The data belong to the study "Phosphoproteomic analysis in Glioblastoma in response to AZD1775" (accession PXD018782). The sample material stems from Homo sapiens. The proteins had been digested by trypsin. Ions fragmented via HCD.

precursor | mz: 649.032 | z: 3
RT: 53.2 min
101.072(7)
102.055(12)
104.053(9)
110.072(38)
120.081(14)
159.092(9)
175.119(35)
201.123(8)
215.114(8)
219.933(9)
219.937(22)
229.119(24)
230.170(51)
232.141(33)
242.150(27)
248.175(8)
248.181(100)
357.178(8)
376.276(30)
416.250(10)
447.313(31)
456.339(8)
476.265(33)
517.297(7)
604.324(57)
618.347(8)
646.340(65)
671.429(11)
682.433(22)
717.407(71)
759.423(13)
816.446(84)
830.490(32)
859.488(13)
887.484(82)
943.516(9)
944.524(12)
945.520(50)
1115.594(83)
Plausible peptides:
  (tmt)-WTELGALDILQMLGR (0.99)
PTMs: a TMT 6/10/11-plex tag on the N-terminus
Theoretical neutral mass: 1944.0706 Da
Matched intensity: 73%
Cleavages seen: 13 of 14
Protein match: U5 small nuclear ribonucleoprotein 200 kDa helicase (SNRNP200, O75643)
Protein positions: 841-855
Taxon: Homo sapiens
Peak assignments: 175.119 y1, 232.141 y2, 476.265 y4, 604.324 y5, 717.407 y6, 830.490 y7, 945.520 y8, 416.250 b1, 517.297 b2, 646.340 b3, 759.423 b4, 816.446 b5, 887.484 b6, 1115.594 b8, 215.114 y2-NH3, 618.347 a3, 859.488 a6, 201.123 internal LD-CO, 229.119 internal LD, 242.150 internal LQ, 357.178 internal GALD, 101.072 immonium Q, 102.055 immonium E, 104.053 immonium M, 159.092 immonium W, 230.170 intact tag